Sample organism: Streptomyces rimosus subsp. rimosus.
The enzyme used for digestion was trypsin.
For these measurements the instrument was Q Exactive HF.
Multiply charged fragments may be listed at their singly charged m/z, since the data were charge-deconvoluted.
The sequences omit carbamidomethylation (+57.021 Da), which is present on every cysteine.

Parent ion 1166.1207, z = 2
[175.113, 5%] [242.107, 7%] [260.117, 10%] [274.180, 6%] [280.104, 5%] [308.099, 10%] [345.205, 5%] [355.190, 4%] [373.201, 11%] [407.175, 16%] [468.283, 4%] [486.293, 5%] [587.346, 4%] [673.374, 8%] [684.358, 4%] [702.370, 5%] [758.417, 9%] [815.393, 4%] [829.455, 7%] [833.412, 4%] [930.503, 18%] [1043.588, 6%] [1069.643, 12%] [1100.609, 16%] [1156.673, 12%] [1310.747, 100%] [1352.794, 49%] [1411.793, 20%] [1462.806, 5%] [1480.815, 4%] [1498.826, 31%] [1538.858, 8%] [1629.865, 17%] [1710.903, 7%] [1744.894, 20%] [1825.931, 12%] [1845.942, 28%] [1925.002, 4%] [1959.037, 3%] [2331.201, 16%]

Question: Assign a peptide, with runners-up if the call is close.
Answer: TSALLTDMSTPLGLTAGNALEVR
Certainty: 90%

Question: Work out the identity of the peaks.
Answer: 758.417 y7, 829.455 y8, 930.503 y9, 1043.588 y10, 1100.609 y11, 1310.747 y13, 1411.793 y14, 1498.826 y15, 1629.865 y16, 1845.942 y18, 1959.037 y19, 486.293 b5, 587.346 b6, 702.370 b7, 833.412 b8, 1744.894 b18, 1480.815 y15-18, 468.283 b5-18, 684.358 b7-18, 815.393 b8-18